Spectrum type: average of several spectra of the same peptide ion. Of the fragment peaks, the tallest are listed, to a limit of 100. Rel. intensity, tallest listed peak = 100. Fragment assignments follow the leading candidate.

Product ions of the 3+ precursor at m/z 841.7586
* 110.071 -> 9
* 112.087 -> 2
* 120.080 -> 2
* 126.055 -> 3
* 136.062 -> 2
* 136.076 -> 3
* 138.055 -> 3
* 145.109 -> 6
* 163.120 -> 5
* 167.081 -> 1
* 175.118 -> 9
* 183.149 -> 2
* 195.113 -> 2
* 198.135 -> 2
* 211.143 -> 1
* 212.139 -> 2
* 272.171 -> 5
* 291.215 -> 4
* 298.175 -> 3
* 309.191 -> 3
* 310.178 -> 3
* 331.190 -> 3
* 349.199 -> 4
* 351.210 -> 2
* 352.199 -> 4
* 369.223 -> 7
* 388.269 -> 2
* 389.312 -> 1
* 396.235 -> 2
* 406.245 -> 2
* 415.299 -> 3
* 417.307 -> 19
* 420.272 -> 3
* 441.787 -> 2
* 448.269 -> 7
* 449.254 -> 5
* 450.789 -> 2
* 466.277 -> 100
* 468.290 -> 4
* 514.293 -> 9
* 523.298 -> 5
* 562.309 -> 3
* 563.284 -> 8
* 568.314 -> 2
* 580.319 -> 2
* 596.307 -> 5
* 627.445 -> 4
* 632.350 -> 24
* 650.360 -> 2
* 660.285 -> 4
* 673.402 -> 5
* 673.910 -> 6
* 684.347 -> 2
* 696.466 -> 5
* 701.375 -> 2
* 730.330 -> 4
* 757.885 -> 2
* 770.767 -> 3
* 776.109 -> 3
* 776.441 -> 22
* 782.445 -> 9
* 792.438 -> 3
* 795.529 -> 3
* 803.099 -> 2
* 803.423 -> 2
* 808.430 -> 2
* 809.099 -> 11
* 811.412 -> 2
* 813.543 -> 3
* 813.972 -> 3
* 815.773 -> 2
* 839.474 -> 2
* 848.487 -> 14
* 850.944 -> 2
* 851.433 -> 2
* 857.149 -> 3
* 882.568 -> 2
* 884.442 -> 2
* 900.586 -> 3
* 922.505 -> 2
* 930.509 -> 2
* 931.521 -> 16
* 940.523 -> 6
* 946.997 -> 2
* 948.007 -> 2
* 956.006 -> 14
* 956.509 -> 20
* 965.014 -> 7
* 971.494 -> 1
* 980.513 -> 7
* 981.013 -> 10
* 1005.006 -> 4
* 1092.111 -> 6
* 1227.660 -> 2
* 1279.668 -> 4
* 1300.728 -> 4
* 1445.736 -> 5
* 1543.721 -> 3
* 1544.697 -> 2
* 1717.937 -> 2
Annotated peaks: 175.12 (y1), 272.17 (y2), 369.22 (y3), 466.28 (y4), 730.33 (y6), 417.31 (b1), 627.45 (b3), 813.54 (b5), 900.59 (b6), 450.79 (b6²⁺), 1300.73 (b10), 813.97 (b13²⁺), 351.21 (y3-H2O), 352.20 (y3-NH3), 448.27 (y4-H2O), 449.25 (y4-NH3), 632.35 (y6-H3PO4), 563.28 (y10-H3PO4²⁺), 1005.01 (y19-H3PO4²⁺), 696.47 (b4-H2O), 795.53 (b5-H2O), 882.57 (b6-H2O), 441.79 (b6-H2O²⁺), 848.49 (b14-H3PO4²⁺), 980.51 (b16-H3PO4²⁺), 389.31 (a1), 809.10 (p-H3PO4³⁺), 183.15 (internal PL-CO), 195.11 (internal PP), 211.14 (internal PL), 298.18 (internal PLS), 112.09 (imm R-NH3), 145.11 (cleaved tag), 981.01 (b16-H3PO4²⁺ isotope)
Rank 1: (itraq4)-K(itraq4)PLSVSPSTDGLRS(ph)PS(ph)PPPR
Estimated confidence: confident, 98%
Calculated mass: 2522.2539 Da
Share of listed intensity explained: 51%
Backbone bonds with an ion: 11 of 19

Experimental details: Source organism: Mus musculus. Dissociation method: HCD.